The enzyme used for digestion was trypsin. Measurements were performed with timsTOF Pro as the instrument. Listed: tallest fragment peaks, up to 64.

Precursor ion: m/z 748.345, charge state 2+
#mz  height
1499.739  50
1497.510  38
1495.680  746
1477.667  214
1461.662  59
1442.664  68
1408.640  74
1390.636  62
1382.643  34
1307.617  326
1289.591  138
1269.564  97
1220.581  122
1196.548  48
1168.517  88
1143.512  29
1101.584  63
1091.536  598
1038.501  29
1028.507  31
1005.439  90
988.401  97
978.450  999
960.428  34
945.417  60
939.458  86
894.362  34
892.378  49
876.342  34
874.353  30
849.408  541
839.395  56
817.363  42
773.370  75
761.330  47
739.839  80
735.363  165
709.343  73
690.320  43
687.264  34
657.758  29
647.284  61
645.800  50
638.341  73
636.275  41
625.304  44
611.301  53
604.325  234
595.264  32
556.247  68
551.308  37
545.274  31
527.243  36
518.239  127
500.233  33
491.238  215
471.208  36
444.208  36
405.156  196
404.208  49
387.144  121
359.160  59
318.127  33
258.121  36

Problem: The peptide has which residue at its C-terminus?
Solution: Residue: lysine (K).

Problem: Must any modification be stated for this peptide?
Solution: No, none to report.

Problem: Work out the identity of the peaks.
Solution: y(4) = 404.208, y(5) = 491.238, y(6) = 604.325, y(7) = 735.363, y(8) = 849.408, y(9) = 978.450, y(10) = 1091.536, y(11) = 1220.581, y(12) = 1307.617, y(13) = 1408.640, b(4) = 405.156, b(5) = 518.239, b(6) = 647.284, b(7) = 761.330, b(8) = 892.378, b(9) = 1005.439, y(9)-H2O = 960.428, y(12)-H2O = 1289.591, y(12)-NH3 2+ = 645.800, y(13)-H2O = 1390.636, b(4)-H2O = 387.144, b(5)-H2O = 500.233, b(8)-H2O = 874.353, prec-NH3 2+ = 739.839, prec = 1495.680, int(TSE) = 318.127

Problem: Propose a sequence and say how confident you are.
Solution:
- STSEIENMISDAAK (secure, 99%)

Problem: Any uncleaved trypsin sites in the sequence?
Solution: Zero.

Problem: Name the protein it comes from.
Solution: non-chaperonin molecular chaperone ATPase (PDIGIT_LOCUS2044, A0A9W4U319), residues 516 to 529.

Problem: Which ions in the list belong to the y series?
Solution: y4, y5, y6, y7, y8, y9, y10, y11, y12 and y13.

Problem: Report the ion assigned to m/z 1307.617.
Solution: It is y(12) at m/z 1307.617: the last 12 residues (SEIENMISDAAK), charge 1+.